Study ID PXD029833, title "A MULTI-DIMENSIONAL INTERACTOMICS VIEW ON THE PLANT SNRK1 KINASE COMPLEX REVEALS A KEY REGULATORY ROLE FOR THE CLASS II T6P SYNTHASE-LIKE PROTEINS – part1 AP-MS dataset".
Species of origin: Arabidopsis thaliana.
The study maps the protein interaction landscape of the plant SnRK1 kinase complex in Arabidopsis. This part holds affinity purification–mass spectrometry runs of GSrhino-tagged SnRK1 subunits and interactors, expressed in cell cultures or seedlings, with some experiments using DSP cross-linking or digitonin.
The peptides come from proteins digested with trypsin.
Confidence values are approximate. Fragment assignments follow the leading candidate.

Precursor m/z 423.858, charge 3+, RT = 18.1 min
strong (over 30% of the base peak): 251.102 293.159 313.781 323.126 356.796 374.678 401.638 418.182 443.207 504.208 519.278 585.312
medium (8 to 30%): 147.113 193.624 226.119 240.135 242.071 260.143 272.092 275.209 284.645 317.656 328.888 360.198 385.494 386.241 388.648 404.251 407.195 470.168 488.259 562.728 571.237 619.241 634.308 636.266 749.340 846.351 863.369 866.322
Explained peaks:
ion	m/z
precursor-NH3^3	418.18
y4	519.28
b4-NH3	504.21
y9^2	571.24
y5	634.31
y7	863.37
y5^2	317.66
y3-H2O^2	193.62
b5-NH3	619.24
b3	407.20
y6	749.34
y3-H2O	386.24
y3	404.25
y2	275.21
y1	147.11
b5	636.27
b2-H2O	226.12
y9-NH3^2	562.73
y7-NH3	846.35
y4^2	260.14
b7	866.32
Ranking:
* KDYNDDDEKK (prob. 99%)
Calculated monoisotopic mass: 1268.5521 Da
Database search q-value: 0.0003
Stretches of unproven order: D2-Y3